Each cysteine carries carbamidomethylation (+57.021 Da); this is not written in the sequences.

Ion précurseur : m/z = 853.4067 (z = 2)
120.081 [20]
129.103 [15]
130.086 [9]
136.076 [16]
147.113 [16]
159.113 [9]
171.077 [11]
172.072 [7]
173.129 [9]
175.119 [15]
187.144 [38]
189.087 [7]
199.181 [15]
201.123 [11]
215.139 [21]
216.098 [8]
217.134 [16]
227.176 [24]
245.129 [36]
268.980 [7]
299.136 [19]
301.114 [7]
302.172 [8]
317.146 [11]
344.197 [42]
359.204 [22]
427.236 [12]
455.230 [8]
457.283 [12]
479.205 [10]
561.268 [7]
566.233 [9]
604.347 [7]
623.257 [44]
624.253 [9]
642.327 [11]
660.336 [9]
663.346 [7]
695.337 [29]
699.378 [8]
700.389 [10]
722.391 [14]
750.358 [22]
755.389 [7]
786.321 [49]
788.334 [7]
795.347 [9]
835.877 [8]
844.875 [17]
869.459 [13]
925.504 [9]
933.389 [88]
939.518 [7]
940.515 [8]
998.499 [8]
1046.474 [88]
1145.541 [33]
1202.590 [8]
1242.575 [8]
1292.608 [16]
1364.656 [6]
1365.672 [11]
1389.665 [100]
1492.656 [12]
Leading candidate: TSQPFVIFYGSGSCR
Match probability: 0.99
Other contenders: nothing close
Modifications: only the fixed ones; Calculated monoisotopic mass: 1704.7930 Da; Error: +3.4 ppm; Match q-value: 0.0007; Source protein: Asp-1 (WBGene00278598, A0A454XVH1); Location: 133-147; Species: Pristionchus pacificus
Assigned peaks: 175.12: y1 +R, 479.21: y4 +GSC, 566.23: y5 +S, 623.26: y6 +G, 786.32: y7 +Y, 933.39: y8 +F, 1046.47: y9 +I, 1145.54: y10 +V, 1292.61: y11 +F, 1389.67: y12 +P, 695.34: y12^2, 189.09: b2 +TS, 317.15: b3 +Q, 561.27: b5 +PF, 660.34: b6 +V, 750.36: y13-H2O^2, 171.08: b2-H2O, 299.14: b3-H2O, 642.33: b6-H2O, 216.10: internal SQ, 217.13: internal PF-CO, 245.13: internal PF, 344.20: internal PFV, 457.28: internal PFVI, 604.35: internal PFVIF, 120.08: Imm-F, 136.08: Imm-Y

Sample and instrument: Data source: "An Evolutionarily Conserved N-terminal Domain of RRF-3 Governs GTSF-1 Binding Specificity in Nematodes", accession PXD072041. The study's record names Caenorhabditis briggsae and Pristionchus pacificus. The protein sample was treated with trypsin for digestion. Spectra were acquired by HCD fragmentation; the instrument was Q Exactive Plus.